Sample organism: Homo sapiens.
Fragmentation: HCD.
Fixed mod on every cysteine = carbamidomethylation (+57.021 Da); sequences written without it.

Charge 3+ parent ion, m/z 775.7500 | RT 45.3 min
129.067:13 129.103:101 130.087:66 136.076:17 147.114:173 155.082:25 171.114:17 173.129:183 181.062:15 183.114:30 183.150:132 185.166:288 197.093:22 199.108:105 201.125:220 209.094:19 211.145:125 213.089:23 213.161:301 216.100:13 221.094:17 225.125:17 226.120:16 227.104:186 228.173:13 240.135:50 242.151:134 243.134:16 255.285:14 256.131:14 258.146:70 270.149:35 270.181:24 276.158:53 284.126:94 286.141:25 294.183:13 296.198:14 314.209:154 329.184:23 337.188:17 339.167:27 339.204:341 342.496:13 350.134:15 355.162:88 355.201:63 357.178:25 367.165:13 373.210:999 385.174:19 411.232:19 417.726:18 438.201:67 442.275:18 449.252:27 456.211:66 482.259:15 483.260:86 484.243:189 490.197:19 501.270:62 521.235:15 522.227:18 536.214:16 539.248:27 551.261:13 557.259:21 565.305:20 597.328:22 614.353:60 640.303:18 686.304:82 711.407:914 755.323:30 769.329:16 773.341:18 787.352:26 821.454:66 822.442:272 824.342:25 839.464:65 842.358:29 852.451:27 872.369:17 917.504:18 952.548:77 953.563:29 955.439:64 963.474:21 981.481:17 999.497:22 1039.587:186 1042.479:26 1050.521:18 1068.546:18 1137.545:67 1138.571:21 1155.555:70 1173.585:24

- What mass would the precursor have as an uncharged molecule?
  2324.228 Da, obtained as 3 × (m/z − 1.00728).

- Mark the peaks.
  y1	147.114
y2	276.158
y3	373.210
y4	501.270
y5	614.353
y6	711.407
y7	839.464
y8	952.548
y9	1039.587
b2	213.161
b3	314.209
b6	597.328
b10	999.497
y1-18	129.103
y1-17	130.087
y2-18	258.146
y3-18	355.201
y4-18	483.260
y4-17	484.243
y7-18	821.454
y7-17	822.442
y7-18^2+	411.232
b3-18	296.198
b9-18	852.451
b12-18	1155.555
a2	185.166
int PG	155.082
int TP-28	171.114
int VT-28	173.129
int VT-18	183.114
int PL-28	183.150
int TP	199.108
int VT	201.125
int PE-18	209.094
int PL	211.145
int QP	226.120
int PE	227.104
int LQ	242.151
int TPG	256.131
int PGE	284.126
int SLQ	329.184
int LQP	339.204
int QPE	355.162
int TPGE	385.174
int PGEAT	456.211
int PGEATT	557.259
int PLQPE	565.305

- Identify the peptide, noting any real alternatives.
  IVTPGEATTESSISLQPLQPEK (prob. 0.99)